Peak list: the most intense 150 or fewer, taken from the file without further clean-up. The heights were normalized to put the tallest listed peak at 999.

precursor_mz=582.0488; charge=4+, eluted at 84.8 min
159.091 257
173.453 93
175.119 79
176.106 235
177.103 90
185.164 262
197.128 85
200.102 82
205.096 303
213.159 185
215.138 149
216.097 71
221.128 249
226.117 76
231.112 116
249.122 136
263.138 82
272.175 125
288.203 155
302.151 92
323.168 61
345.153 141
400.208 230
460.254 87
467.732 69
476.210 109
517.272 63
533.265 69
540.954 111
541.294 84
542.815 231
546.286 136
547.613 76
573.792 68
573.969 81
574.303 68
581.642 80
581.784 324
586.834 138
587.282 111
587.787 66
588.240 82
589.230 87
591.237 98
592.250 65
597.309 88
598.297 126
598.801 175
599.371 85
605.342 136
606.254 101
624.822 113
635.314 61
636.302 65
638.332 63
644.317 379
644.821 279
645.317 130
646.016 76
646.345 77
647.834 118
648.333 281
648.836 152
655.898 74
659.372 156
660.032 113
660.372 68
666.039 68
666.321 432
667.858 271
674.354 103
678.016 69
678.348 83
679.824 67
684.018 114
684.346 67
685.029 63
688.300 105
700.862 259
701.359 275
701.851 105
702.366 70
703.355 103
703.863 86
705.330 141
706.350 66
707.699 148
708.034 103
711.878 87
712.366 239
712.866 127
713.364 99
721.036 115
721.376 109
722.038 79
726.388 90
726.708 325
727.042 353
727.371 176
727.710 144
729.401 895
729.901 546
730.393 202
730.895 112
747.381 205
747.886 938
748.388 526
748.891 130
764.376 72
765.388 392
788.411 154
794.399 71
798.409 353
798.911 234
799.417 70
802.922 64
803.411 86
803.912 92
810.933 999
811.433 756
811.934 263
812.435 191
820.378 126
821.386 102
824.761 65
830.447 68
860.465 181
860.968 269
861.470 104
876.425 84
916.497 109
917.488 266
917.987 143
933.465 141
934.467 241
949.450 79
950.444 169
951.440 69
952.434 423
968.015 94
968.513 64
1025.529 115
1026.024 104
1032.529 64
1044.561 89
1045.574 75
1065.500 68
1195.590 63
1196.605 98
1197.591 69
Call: FGADTNVYGLDKQKEIEEIR, probability 50% / FGADTNVYGIDKQKEIEEIR, probability 50%
Annotation (first sequence): y1 at 175.119, a2 at 177.103, b2 at 205.096, y2 at 288.203, y13^3+ at 540.954, y13^3+ iso1 at 541.294, y4 at 546.286, y9^2+ at 586.834, b6-H2O at 588.240, b6-NH3 at 589.230, b6 at 606.254, y5 at 659.372, y5 iso1 at 660.372, y17^3+ at 684.018, b7-NH3 at 688.300, y18^3+ at 707.699, y18^3+ iso1 at 708.034, y19^3+ at 726.708, y19^3+ iso1 at 727.042, y19^3+ iso2 at 727.371, y19^3+ iso3 at 727.710, y12^2+ at 729.401, y12^2+ iso1 at 729.901, y6 at 788.411, y13^2+ at 810.933, y13^2+ iso1 at 811.433, y13^2+ iso2 at 811.934, y13^2+ iso3 at 812.435, y14^2+ at 860.465, y14^2+ iso1 at 860.968, y14^2+ iso2 at 861.470, y7 at 916.497, y15^2+ at 917.488, y15^2+ iso1 at 917.987, y16^2+ at 968.015, y16^2+ iso1 at 968.513, y17^2+ at 1025.529, y17^2+ iso1 at 1026.024, y8 at 1044.561

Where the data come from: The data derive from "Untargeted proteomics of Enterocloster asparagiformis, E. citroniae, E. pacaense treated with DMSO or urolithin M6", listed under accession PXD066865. Digest: trypsin. Instrument = Orbitrap Fusion.